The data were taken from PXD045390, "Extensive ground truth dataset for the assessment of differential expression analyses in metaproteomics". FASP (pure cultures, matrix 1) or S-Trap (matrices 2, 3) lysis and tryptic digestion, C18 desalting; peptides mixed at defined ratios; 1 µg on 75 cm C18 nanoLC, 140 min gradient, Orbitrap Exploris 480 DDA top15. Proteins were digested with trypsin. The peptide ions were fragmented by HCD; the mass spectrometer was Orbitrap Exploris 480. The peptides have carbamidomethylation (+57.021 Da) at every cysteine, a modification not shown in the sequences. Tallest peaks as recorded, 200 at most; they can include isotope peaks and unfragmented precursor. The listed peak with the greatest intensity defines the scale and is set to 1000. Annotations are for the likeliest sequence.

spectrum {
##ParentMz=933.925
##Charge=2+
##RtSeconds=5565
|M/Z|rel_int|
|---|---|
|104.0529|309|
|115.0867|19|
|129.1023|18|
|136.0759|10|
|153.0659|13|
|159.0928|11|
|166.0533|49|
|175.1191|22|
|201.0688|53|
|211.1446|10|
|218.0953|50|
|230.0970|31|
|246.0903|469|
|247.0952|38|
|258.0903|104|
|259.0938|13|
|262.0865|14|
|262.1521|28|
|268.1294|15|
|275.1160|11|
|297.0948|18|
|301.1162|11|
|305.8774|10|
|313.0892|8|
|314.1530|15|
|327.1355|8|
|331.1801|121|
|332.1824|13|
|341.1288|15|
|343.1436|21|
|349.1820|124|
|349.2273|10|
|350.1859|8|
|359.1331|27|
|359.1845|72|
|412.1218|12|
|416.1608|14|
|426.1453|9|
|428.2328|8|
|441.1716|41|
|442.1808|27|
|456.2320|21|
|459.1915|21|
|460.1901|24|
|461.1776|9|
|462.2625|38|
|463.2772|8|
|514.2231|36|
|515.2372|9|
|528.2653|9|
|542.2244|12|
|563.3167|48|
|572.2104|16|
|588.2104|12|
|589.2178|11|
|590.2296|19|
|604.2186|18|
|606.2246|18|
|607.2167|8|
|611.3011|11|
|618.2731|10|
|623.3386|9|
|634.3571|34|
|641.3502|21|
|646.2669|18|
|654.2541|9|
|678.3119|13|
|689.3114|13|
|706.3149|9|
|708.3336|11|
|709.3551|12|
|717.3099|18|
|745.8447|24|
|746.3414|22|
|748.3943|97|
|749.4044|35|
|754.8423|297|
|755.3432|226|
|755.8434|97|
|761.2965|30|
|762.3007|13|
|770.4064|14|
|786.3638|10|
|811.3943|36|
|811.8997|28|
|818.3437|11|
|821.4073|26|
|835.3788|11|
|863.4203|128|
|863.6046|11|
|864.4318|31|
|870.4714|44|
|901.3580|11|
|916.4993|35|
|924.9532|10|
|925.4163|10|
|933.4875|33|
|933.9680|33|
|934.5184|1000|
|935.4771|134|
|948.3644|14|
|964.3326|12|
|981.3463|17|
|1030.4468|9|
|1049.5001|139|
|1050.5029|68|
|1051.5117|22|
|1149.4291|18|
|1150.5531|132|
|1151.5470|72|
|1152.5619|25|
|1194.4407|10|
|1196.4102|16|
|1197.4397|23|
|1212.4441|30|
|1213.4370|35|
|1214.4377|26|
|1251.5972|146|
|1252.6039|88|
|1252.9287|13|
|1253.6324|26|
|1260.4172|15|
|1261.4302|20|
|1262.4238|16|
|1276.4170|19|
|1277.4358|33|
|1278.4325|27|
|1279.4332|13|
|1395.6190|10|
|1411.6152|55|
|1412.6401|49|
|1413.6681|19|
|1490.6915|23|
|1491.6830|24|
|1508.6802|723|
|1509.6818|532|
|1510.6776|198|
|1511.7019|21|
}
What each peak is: 175.12 y1+, 262.15 y2+, 349.18 y3+, 462.26 y4+, 563.32 y5+, 634.36 y6+, 748.39 y7+, 863.42 y8+, 1049.50 y9+, 1150.55 y10+, 1251.60 y11+, 1411.62 y12+, 706.31 y12++, 1508.68 y13+, 754.84 y13++, 811.39 y14++, 246.09 b3+, 456.23 b5+, 717.31 b7+, 818.34 b8+, 1490.69 y13-H2O+, 1491.68 y13-NH3+, 745.84 y13-H2O++, 218.10 a3+, 428.23 a5+, 689.31 a7+, 925.42 prec-NH3++, 211.14 int(LP), 230.10 int(PC-CO), 258.09 int(PC), 262.09 int(CT), 301.12 int(DNA), 646.27 int(PCTTW), 761.30 int(PCTTWD), 104.05 M immonium, 159.09 W immonium, 247.10 b3+ 13C, 259.09 int(PC) 13C, 350.19 y3+ 13C, 746.34 y13-H2O++ 13C, 749.40 y7+ 13C, 755.34 y13++ 13C, 755.84 y13++ 13C2, 762.30 int(PCTTWD) 13C, 811.90 y14++ 13C, 1050.50 y9+ 13C, 1051.51 y9+ 13C2, 1151.55 y10+ 13C, 1252.60 y11+ 13C, 1509.68 y13+ 13C, 1510.68 y13+ 13C2
Proposed peptides:
- GGMLPCTTWDNATISSR (firm)
Molecular formula: C77H123N23O27S2 | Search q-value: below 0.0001 | Order not shown by the fragments: G1-M3